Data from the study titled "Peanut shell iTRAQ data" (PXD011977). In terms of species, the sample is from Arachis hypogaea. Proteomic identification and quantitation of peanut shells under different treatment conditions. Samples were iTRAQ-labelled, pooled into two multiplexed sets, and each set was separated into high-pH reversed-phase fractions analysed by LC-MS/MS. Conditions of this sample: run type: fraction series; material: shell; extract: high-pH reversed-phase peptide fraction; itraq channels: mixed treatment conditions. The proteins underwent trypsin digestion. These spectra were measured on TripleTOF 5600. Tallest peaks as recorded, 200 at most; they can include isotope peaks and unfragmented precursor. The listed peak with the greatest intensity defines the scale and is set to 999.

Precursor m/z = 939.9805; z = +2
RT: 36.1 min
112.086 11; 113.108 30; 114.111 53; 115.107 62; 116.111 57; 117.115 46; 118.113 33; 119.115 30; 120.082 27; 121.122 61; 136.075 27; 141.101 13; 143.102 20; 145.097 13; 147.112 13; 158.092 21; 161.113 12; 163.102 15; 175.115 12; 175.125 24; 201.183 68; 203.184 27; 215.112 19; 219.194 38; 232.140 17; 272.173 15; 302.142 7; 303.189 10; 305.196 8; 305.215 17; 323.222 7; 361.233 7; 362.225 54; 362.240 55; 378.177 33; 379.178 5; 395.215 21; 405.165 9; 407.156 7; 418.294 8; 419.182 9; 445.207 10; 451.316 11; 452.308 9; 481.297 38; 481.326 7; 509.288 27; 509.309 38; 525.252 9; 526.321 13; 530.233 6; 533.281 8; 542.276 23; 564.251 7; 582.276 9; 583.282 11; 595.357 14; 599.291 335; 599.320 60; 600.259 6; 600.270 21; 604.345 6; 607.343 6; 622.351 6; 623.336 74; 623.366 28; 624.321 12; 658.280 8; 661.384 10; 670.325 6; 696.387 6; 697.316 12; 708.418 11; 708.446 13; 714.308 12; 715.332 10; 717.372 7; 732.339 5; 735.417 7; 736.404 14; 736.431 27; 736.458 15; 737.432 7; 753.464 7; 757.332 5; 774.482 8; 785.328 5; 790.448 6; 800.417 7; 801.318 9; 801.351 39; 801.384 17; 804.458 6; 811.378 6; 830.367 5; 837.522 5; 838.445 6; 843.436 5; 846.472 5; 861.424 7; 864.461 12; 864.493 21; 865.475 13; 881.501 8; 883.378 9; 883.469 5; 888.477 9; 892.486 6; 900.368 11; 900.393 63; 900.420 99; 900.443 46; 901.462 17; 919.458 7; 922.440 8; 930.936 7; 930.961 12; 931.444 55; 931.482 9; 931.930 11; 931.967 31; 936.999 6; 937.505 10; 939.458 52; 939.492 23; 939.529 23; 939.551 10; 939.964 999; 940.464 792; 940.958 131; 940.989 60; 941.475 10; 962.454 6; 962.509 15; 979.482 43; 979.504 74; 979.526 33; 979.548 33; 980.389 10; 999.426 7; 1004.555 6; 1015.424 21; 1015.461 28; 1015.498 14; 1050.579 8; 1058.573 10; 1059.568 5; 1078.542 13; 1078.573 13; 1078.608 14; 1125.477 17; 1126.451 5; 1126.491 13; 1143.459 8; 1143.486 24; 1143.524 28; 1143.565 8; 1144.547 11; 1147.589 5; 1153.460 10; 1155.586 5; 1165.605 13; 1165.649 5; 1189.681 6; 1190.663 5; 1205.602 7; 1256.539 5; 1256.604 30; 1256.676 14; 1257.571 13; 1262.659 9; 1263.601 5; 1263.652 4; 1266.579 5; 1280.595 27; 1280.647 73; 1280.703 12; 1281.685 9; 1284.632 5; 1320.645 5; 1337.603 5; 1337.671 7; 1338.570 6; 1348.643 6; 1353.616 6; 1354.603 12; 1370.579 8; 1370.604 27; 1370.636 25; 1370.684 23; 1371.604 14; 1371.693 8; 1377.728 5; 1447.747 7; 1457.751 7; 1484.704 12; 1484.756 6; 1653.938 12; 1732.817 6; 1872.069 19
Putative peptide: [+304.2054]-GFNLQDVSDGFYGR, probability 0.99
Modified residues: an iTRAQ 8-plex tag on the N-terminus; Elemental formula: C77[13C]7H123N22[15N]O26; Precursor error: +13.3 ppm; Neutral mass: 1877.946 Da
Annotation: 939.964 is precursor++, 940.464 is precursor++ 13C, 599.291 is y5+, 940.958 is precursor++ 13C2, 900.420 is y8+, 623.336 is b3+, 1280.647 is b9+, 115.107 is reporter, 121.122 is reporter, 116.111 is reporter, 931.444 is precursor-NH3++, 362.240 is b1+, 114.111 is reporter, 117.115 is reporter, 801.351 is y7+, 509.309 is b2+, 378.177 is y3-NH3+, 118.113 is reporter, 979.526 is b6+, 113.108 is reporter, 1256.604 is y11+, 119.115 is reporter, 1143.524 is y10+, 1015.461 is y9+, 736.431 is b4+, 136.075 is Y immonium, 1370.636 is y12+, 542.276 is y4+, 158.092 is y1-NH3+, 864.493 is b5+, 215.112 is y2-NH3+, 305.215 is cleaved tag, 232.140 is y2+, 1125.477 is y10-H2O+, 962.509 is b6-NH3+, 595.357 is a3+, 1078.573 is b7+, 1165.605 is b8+, 1484.704 is b11+, 714.308 is y6+, 930.961 is precursor-H2O++, 112.086 is R-NH3 immonium, 883.378 is y8-NH3+, 525.252 is y4-NH3+, 582.276 is y5-NH3+, 737.432 is b4+ 13C, 407.156 is internal-SDGF, 1337.671 is b10+, 1353.616 is y12-NH3+, 846.472 is b5-H2O+, 1263.601 is b9-NH3+, 1320.645 is b10-NH3+, 1147.589 is b8-H2O+, 379.178 is y3-NH3+ 13C